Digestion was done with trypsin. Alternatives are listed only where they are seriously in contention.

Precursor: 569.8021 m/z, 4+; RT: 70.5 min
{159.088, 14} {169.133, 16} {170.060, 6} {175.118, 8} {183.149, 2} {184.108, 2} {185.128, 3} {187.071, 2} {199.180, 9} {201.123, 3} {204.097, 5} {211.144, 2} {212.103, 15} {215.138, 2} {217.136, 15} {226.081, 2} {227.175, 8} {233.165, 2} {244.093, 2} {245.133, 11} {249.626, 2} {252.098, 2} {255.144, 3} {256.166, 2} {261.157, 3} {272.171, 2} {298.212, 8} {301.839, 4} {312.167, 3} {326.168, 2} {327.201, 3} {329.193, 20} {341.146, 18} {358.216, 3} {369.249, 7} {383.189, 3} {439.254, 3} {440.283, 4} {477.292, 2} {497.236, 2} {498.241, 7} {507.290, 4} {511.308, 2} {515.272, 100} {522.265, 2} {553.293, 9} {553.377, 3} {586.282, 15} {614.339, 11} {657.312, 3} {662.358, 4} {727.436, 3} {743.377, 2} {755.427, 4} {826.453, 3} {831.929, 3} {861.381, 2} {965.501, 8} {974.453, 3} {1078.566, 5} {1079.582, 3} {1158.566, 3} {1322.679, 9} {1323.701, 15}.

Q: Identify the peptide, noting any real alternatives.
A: LMIFLHPHYGLPNEVWGPR (confidence 99%)

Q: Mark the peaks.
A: 175.118 [y1+], 272.171 [y2+], 329.193 [y3+], 515.272 [y4+], 614.339 [y5+], 743.377 [y6+], 245.133 [b2+], 358.216 [b3+], 755.427 [b6+], 831.929 [b14++], 255.144 [y2-NH3+], 312.167 [y3-NH3+], 498.241 [y4-NH3+], 249.626 [y4-NH3++], 965.501 [b16-H2O++], 217.136 [a2+], 727.436 [a6+], 183.149 [LP-CO internal], 184.108 [PN-CO internal], 211.144 [LP internal], 212.103 [PN internal], 226.081 [NE-H2O internal], 244.093 [NE internal], 341.146 [PNE internal]

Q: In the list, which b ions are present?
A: b2, b3, b6 and b14.

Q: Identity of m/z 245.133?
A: Peak at m/z 245.133, assigned b2+: the first 2 residues (LM), charge 1+.

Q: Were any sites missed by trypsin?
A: None.